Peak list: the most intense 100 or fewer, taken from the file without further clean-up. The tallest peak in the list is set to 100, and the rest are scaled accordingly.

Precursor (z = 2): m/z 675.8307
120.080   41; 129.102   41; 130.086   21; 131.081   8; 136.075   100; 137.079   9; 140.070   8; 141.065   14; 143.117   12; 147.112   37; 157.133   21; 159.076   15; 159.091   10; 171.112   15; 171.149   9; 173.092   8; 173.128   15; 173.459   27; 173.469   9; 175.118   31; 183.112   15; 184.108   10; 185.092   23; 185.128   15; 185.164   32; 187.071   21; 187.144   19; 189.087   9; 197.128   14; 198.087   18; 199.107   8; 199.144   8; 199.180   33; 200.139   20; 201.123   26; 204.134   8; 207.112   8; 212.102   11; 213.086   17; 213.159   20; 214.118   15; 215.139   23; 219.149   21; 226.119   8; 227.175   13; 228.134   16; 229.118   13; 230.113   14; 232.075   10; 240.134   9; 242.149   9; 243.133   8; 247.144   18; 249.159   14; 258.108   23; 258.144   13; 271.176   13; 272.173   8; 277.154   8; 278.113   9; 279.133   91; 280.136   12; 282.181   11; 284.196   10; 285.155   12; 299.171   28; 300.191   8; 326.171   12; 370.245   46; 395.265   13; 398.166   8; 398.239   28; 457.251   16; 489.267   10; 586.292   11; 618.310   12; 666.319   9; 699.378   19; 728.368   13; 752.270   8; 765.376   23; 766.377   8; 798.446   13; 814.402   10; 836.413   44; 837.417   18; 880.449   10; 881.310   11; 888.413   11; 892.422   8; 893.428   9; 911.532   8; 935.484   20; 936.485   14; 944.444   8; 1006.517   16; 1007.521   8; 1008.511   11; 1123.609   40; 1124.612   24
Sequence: GTGEAVAFENIDK [0.99]
Modifications: none | Molecular formula: C58H91N15O22 | Calculated mass: 1349.6463 Da | Matched intensity: 22% | Bond coverage: 8 of 12 | Observed mass: 1349.647 Da | Residues whose order the peaks leave open: G1-T2, G3-E4, N10-D12
Annotation: 147.112 [y1]; 489.267 [y4]; 618.310 [y5]; 765.376 [y6]; 836.413 [y7]; 935.484 [y8]; 1006.517 [y9]; 159.076 [b2]; 129.102 [y1-H2O]; 130.086 [y1-NH3]; 141.065 [b2-H2O]; 198.087 [b3-H2O]; 398.166 [b5-H2O]; 131.081 [a2]; 120.080 [imm. F]; 766.377 [y6 13C]; 837.417 [y7 13C]; 936.485 [y8 13C]; 1007.521 [y9 13C]

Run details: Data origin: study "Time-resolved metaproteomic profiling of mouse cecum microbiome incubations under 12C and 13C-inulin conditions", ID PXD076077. Enzyme used for proteolysis: trypsin. Spectra from Orbitrap Fusion, fragmentation method HCD.